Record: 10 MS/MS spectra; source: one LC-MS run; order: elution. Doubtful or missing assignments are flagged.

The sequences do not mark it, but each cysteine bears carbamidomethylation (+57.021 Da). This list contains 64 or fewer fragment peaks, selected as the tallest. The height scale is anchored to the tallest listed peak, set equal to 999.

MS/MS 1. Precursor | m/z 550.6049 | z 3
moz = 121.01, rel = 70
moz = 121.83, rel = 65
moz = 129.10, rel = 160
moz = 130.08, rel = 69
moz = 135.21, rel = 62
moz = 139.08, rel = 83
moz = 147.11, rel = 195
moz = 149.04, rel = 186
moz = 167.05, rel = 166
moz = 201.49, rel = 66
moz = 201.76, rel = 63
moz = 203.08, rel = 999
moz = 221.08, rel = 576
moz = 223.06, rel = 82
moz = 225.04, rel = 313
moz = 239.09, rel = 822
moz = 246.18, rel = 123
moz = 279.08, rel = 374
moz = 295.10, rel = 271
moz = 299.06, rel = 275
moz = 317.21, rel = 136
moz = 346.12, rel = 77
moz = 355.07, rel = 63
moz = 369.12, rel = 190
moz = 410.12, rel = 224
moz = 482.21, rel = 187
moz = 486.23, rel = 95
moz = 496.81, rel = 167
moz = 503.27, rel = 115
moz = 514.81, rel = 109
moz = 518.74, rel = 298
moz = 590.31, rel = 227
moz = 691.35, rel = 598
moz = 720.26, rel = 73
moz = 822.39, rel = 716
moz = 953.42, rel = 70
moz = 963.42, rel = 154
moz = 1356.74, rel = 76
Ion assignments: no assignments
Ranked matches: unidentified
Neutral mass: 1648.793 Da

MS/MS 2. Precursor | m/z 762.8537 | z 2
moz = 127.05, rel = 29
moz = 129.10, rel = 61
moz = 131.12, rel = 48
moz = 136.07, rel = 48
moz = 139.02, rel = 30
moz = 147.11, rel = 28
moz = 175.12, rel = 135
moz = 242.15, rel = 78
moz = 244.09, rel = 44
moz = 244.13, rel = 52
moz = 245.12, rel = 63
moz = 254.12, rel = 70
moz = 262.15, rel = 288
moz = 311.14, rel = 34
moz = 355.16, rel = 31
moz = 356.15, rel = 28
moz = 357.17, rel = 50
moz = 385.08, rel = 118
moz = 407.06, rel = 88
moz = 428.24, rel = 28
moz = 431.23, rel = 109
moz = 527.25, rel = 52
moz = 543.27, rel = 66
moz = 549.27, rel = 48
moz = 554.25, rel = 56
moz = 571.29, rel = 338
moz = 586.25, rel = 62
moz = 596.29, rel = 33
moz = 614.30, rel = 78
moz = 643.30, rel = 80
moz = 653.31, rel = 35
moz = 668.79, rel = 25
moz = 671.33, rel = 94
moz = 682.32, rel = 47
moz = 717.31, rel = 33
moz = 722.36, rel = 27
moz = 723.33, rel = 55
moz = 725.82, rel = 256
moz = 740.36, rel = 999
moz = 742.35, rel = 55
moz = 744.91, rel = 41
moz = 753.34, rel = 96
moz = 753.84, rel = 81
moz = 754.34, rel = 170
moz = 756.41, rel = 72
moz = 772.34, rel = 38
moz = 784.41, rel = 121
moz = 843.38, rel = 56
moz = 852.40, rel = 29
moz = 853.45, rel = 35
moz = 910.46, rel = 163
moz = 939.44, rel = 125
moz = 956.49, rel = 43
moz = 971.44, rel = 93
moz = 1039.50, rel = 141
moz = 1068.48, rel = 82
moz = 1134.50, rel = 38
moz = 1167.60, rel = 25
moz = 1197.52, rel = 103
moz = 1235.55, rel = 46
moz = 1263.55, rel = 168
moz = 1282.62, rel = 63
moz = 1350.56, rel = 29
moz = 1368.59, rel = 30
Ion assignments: no assignments
Ranked matches: not identified
Neutral mass: 1523.693 Da

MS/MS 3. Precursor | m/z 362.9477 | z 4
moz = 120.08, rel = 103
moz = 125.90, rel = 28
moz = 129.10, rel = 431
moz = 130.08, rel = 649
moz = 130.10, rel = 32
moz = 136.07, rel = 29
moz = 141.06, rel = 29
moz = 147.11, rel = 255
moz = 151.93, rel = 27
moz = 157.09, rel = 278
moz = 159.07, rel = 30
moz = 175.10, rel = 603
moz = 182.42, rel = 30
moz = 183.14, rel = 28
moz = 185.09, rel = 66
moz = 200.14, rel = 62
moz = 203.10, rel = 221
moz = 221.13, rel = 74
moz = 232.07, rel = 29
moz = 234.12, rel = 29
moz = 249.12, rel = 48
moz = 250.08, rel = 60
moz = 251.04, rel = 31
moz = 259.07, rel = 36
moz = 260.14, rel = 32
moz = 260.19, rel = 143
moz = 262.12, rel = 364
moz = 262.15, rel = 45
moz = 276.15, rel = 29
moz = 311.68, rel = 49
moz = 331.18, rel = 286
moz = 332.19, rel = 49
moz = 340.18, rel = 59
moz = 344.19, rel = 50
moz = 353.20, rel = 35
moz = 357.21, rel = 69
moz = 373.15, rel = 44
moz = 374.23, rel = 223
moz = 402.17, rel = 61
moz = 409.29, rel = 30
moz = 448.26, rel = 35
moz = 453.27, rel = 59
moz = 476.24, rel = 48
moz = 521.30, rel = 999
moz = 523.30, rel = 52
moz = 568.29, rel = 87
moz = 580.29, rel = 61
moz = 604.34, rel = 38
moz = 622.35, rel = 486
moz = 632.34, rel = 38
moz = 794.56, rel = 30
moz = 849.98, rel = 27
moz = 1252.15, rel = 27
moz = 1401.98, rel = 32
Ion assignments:
- y1, 147.11
- y2, 260.19
- y3, 374.23
- y4, 521.30
- y5, 622.35
- y5^2, 311.68
- y1-H2O, 129.10
- y1-NH3, 130.08
- y3-NH3, 357.21
- y5-H2O, 604.34
- y6-H2O^2, 353.20
- internal-TT-CO, 175.10
- internal-TT-H2O, 185.09
- internal-TT, 203.10
- internal-TF-CO, 221.13
- internal-FN-CO, 234.12
- internal-TF, 249.12
- internal-FN, 262.12
- internal-TFNI, 476.24
- imm(F), 120.08
Ranked matches:
- TPEEIRTTFNIK 90%
Matched intensity: 73% | Cleavages seen: 5 of 11 | Neutral mass: 1447.762 Da

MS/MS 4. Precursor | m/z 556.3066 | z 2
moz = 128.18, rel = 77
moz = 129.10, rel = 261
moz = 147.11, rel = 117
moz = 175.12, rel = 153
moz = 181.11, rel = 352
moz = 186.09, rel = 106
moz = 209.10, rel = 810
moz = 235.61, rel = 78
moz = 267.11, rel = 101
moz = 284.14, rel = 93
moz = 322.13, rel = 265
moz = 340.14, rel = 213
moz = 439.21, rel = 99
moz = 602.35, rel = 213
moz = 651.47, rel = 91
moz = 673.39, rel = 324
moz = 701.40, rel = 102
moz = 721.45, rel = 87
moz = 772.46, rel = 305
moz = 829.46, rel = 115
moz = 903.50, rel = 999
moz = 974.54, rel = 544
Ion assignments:
- y1, 175.12
- y6, 602.35
- y7, 673.39
- y8, 772.46
- y9, 903.50
- y10, 974.54
- b2, 209.10
- b3, 340.14
- b4, 439.21
- b3-H2O, 322.13
- a2, 181.11
Ranked matches:
- HAMVASGALVR 99%
Matched intensity: 78% | Cleavages seen: 6 of 10 | Neutral mass: 1110.599 Da

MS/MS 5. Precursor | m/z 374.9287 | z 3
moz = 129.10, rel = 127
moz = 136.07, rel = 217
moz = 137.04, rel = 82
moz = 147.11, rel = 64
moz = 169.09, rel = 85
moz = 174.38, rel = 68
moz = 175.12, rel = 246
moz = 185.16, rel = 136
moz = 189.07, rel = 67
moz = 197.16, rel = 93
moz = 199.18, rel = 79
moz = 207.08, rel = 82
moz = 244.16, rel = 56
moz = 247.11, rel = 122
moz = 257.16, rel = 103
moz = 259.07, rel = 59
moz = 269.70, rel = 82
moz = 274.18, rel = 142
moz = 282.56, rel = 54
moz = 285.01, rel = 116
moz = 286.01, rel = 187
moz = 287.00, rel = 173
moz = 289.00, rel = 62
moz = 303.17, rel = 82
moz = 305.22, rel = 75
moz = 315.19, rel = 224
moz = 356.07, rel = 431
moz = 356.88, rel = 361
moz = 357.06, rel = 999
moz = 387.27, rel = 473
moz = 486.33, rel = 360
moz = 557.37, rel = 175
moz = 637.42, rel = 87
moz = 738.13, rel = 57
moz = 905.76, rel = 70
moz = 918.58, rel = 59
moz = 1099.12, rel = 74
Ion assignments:
- y1, 175.12
- y2, 274.18
- y3, 387.27
- y4, 486.33
- y5, 557.37
- b2^2, 129.10
- b6, 637.42
- y2-NH3, 257.16
Ranked matches:
- KKVLPAVIVR 99%
Matched intensity: 28% | Cleavages seen: 6 of 9 | Neutral mass: 1121.764 Da

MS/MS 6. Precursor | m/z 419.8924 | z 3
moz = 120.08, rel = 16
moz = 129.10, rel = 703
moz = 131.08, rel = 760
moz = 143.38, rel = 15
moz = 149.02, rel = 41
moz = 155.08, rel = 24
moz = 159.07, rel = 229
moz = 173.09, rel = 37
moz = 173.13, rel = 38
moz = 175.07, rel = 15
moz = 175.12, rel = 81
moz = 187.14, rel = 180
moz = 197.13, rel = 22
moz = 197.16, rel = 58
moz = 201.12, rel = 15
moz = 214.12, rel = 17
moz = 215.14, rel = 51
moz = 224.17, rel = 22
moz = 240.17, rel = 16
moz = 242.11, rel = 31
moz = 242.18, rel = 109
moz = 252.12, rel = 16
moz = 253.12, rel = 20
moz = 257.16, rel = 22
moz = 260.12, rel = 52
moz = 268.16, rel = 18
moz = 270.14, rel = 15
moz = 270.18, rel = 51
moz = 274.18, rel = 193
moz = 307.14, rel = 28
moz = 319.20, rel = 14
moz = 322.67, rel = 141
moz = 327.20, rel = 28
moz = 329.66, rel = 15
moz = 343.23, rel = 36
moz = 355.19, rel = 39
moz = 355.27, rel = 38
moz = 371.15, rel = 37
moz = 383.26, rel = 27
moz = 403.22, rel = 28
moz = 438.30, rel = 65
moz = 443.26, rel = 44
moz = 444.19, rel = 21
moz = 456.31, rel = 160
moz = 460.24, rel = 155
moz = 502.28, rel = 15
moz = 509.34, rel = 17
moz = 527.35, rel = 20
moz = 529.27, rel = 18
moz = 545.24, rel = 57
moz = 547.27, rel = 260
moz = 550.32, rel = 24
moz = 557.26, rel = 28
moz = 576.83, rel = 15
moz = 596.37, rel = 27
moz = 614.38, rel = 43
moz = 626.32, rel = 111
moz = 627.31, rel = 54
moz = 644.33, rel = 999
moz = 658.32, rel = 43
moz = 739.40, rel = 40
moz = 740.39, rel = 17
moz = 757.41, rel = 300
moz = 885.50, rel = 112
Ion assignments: no assignments
Ranked matches: unassigned
Neutral mass: 1256.655 Da

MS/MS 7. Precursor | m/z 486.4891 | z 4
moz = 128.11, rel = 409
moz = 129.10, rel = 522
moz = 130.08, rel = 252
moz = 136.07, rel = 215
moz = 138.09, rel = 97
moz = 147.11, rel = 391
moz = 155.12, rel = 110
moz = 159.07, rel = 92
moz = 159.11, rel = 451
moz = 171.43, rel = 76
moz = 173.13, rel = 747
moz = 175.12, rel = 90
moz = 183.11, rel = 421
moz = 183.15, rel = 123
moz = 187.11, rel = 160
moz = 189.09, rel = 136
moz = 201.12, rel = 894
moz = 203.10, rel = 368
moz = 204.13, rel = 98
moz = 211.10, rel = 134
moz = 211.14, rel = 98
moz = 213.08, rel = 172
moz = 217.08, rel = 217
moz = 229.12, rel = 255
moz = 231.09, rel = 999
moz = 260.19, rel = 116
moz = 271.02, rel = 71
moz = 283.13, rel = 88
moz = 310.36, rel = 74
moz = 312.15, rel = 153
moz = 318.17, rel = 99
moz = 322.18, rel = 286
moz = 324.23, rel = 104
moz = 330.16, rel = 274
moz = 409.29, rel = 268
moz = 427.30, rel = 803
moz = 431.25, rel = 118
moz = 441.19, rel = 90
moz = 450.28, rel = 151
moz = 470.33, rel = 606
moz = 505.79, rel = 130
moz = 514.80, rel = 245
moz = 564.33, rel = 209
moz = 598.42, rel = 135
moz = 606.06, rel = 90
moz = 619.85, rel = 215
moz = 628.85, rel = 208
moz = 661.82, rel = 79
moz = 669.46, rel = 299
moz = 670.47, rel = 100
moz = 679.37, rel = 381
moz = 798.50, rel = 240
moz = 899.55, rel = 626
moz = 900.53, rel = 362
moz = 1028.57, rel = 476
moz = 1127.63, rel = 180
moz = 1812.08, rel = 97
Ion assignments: no assignments
Ranked matches: no confident match
Neutral mass: 1941.927 Da

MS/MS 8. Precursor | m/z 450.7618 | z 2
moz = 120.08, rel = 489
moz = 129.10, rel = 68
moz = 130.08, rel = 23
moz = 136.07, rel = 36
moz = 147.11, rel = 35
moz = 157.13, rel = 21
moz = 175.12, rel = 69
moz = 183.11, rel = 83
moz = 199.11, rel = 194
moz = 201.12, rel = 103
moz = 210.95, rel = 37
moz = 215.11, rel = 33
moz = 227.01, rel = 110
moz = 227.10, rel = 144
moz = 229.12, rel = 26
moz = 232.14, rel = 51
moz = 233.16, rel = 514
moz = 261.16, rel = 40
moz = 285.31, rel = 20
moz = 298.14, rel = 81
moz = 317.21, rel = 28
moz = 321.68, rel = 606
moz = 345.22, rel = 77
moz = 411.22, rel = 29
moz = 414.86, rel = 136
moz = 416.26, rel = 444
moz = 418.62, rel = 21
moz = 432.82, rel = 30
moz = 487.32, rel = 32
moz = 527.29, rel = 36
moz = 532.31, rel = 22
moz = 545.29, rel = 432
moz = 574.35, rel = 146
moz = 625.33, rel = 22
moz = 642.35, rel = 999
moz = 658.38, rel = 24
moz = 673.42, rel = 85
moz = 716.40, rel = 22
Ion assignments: no assignments
Ranked matches: no peptide assigned
Neutral mass: 899.509 Da

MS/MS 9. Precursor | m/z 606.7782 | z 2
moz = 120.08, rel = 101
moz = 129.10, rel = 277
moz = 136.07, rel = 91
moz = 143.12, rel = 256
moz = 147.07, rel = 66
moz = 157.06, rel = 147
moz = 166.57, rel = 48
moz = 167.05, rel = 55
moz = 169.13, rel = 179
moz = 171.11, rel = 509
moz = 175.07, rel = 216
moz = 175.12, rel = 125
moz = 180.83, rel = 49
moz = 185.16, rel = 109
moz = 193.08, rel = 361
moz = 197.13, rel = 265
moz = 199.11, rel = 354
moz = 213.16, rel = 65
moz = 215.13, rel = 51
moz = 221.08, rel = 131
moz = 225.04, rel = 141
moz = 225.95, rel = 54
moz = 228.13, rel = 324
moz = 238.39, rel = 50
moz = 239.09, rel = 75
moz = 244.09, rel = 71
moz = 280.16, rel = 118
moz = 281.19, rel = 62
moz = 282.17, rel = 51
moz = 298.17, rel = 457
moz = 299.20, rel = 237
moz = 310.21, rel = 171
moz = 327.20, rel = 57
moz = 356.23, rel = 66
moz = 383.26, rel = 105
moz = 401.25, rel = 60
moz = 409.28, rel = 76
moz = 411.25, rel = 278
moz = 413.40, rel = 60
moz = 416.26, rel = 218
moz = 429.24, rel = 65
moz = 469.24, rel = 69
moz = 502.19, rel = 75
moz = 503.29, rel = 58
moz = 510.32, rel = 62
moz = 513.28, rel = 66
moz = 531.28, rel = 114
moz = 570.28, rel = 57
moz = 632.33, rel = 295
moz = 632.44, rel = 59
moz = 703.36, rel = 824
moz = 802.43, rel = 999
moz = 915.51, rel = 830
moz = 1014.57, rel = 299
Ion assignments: no assignments
Ranked matches: unassigned
Neutral mass: 1211.542 Da

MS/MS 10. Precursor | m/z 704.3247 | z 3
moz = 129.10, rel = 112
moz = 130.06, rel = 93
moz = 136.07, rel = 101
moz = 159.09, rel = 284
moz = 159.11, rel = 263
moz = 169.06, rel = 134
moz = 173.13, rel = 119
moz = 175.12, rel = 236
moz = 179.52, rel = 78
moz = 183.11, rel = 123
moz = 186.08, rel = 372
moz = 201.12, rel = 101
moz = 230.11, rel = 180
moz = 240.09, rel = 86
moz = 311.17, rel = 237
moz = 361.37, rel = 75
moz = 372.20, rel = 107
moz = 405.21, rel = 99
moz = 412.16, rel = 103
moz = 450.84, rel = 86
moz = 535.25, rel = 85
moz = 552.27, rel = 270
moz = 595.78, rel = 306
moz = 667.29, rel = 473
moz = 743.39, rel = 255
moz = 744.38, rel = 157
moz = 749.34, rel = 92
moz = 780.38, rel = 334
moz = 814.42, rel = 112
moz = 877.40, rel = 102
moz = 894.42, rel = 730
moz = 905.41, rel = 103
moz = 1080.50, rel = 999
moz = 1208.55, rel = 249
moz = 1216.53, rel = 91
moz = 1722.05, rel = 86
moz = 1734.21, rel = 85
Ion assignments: no assignments
Ranked matches: no peptide assigned
Neutral mass: 2109.952 Da

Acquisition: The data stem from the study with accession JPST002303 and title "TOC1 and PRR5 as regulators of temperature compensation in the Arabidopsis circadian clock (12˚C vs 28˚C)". The sample was taken from Arabidopsis thaliana. Peptides were produced with trypsin as the protease. Spectra were recorded on Orbitrap Exploris 480 using HCD fragmentation.